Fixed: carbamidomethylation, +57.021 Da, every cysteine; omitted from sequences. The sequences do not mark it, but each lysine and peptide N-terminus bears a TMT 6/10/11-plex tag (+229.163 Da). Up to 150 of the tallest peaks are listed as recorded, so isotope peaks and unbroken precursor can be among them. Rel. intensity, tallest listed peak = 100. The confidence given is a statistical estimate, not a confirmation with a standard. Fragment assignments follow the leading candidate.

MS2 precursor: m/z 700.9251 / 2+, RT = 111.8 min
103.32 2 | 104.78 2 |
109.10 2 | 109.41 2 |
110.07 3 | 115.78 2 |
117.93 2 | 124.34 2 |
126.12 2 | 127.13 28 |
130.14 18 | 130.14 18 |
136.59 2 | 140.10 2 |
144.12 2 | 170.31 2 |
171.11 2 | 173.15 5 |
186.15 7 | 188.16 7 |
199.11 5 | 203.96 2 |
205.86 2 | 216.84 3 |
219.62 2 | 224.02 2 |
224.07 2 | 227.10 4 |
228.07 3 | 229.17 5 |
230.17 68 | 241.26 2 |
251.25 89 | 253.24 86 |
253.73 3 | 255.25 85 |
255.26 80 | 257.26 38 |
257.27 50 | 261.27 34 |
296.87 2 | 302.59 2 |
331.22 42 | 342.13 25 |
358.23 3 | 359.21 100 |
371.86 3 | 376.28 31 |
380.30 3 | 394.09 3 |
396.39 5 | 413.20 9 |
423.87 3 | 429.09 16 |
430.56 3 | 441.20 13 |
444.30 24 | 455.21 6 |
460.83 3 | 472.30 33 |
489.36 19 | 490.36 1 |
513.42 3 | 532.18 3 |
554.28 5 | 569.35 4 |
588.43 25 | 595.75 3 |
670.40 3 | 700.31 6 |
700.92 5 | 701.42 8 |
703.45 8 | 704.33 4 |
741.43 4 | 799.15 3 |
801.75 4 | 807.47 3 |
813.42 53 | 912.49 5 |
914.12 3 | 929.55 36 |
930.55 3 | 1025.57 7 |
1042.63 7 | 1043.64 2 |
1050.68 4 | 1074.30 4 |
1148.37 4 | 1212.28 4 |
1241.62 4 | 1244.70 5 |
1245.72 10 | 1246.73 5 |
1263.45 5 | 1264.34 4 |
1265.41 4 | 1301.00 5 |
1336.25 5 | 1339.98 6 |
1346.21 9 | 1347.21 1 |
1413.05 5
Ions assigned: 126.12 (reporter ion), 127.13 (reporter ion), 130.14 (reporter ion), 130.14 (reporter ion), 230.17 (tag ion), 331.22 (a1), 342.13 (int. PED), 359.21 (b1), 376.28 (y1), 441.20 (int. PEDV), 444.30 (a2), 455.21 (int. LPED), 472.30 (b2), 489.36 (y2), 490.36 (y2 isotope), 554.28 (int. PEDVI), 569.35 (b3), 588.43 (y3), 700.92 (p^2+), 703.45 (y4), 813.42 (b5), 912.49 (b6), 929.55 (y6), 930.55 (y6 isotope), 1025.57 (b7), 1042.63 (y7), 1043.64 (y7 isotope)
Call: ELPEDVIK 99%
PTMs: only the fixed ones; Elemental formula: C58[13C]8H111N11[15N]2O19; Error: +2.0 ppm; Share of listed intensity explained: 45%; Bond coverage: 7 of 7; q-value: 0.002

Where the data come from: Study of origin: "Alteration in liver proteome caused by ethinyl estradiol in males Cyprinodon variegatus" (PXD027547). This one is from Cyprinodon variegatus. The sample: run type: fraction series; material: liver; sex: male; TMT mix: 5 ethinyl estradiol 100 ng/L pools and 5 solvent control (DMSO) pools; time: 7 days exposure. Proteolysis: trypsin. Acquisition instrument: LTQ Orbitrap Elite.